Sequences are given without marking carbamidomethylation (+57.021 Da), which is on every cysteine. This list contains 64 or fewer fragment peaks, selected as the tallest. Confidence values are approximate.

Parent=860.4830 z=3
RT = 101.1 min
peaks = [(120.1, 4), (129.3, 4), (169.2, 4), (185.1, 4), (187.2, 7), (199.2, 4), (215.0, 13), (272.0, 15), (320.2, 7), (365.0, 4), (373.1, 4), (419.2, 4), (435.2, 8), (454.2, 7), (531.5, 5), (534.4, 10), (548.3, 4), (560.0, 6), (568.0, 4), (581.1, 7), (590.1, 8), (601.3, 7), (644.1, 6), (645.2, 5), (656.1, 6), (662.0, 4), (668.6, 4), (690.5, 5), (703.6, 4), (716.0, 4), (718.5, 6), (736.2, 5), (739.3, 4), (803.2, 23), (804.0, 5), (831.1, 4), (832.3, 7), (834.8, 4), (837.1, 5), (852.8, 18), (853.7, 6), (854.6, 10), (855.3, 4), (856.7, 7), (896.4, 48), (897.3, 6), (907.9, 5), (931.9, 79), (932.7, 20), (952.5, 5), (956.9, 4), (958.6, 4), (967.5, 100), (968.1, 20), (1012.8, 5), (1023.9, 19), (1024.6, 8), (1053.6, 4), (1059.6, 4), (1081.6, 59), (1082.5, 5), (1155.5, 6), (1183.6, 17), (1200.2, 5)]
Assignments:
  967.5 y9
  703.6 y13²⁺
  803.2 y15²⁺ +AQ
  852.8 y16²⁺ +V
  896.4 y17²⁺ +S
  931.9 y18²⁺ +A
  1023.9 y20²⁺ +LA
  1183.6 y23²⁺ +GFD
  215.0 b2 +VD
  272.0 b3 +G
  419.2 b4 +F
  534.4 b5 +D
  1081.6 y10 or b21²⁺
  120.1 imm F
Candidate: VDGFDLAASVAQARPNLPILIVSGR, very strong
Chemical formula: C115H191N33O34
Precursor error: +1.6 ppm
Bond coverage: 10 of 24
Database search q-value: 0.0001
Source protein: Response regulator (BK022_14605, A0A1S1P836)
Position in protein: 73-97
Precursor neutral mass: 2578.427 Da

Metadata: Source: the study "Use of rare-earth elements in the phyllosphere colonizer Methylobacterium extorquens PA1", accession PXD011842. organism=Methylorubrum extorquens PA1. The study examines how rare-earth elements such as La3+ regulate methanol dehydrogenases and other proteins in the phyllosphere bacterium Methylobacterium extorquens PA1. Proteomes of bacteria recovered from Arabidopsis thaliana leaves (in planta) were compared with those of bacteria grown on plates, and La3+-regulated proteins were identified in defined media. Sample conditions: strain: PA1; material: bacterial cells. Cleavage enzyme: trypsin. Mass spectrometer: Orbitrap Fusion. Fragmentation method: HCD. Fragment m/z values are accurate only to about 0.5.